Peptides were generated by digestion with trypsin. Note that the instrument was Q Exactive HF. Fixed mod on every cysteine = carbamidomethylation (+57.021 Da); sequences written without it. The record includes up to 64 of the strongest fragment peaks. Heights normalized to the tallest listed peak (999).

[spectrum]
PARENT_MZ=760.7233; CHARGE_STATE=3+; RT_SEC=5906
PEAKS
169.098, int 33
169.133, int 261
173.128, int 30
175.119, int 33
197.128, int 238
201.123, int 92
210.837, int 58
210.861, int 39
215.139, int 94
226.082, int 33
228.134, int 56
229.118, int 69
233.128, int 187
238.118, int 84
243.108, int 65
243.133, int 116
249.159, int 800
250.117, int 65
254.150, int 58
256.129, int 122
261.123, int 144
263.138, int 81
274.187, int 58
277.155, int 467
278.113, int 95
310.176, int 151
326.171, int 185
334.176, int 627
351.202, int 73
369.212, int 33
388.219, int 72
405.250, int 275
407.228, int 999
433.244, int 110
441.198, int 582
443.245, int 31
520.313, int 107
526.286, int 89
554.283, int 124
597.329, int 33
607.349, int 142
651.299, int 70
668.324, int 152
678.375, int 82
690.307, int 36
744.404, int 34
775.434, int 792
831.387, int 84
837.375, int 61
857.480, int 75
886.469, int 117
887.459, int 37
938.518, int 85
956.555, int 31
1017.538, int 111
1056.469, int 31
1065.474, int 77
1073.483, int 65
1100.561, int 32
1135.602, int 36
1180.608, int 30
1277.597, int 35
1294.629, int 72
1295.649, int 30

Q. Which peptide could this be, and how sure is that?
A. YIGVPVEDINYNQPASLPYK (confidence 0.99)

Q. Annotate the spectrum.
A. 310.18 = y2, 407.23 = y3, 520.31 = y4, 607.35 = y5, 678.38 = y6, 775.43 = y7, 388.22 = y7(2+), 1017.54 = y9, 1180.61 = y10, 1294.63 = y11, 277.16 = b2, 334.18 = b3, 433.24 = b4, 1100.56 = b10, 886.47 = y8-17, 443.25 = y8-18(2+), 249.16 = a2, 405.25 = a4, 169.10 = internal PA, 169.13 = internal VP-28, 173.13 = internal SL-28, 197.13 = internal VP, 201.12 = internal SL, 228.13 = internal IN, 229.12 = internal VE, 233.13 = internal PY-28, 238.12 = internal PAS-18, 243.11 = internal NQ, 250.12 = internal NY-28, 254.15 = internal GVP, 256.13 = internal PAS, 261.12 = internal PY, 278.11 = internal NY, 326.17 = internal PVE, 369.21 = internal PASL, 441.20 = internal PVED, 554.28 = internal PVEDI, 668.32 = internal PVEDIN, 887.46 = y8-17 13C, 1295.65 = y11 13C

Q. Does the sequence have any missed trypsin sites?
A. No site was missed.

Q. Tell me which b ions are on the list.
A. b2, b3, b4 and b10.